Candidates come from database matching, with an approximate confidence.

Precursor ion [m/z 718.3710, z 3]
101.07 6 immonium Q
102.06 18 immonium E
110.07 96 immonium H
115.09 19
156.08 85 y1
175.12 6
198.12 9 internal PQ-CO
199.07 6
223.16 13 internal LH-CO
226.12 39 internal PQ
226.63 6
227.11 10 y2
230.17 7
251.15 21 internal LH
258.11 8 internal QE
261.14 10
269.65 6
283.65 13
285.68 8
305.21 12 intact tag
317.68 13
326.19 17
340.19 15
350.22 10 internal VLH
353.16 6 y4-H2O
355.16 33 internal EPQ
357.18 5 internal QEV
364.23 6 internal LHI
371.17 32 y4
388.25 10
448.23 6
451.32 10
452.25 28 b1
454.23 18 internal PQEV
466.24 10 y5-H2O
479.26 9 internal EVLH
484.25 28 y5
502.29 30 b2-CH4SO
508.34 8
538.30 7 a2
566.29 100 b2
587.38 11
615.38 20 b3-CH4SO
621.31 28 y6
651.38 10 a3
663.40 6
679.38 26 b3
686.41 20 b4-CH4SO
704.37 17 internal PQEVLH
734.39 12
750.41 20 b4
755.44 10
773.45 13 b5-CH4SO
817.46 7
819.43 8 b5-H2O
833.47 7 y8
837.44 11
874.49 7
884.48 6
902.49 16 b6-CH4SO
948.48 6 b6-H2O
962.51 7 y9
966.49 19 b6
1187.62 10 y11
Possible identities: {"(tmtpro)-M(ox)NLASEPQEVLHIGSAH": "firm"}
Calculated mass: 2152.0907 Da; Mass error: +0.2 ppm; Matched intensity: 79%; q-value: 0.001; Protein: PDZ and LIM domain protein 1 (PDLIM1, O00151); Residues: 104-120; Protein's organism: Homo sapiens

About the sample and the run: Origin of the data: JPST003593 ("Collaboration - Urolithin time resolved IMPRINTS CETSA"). Organism: Homo sapiens. Conditions of this sample: strain: HEK293; material: cells; fraction: 8. The protease used was trypsin. The peptide ions were fragmented by HCD; the mass spectrometer was Q Exactive.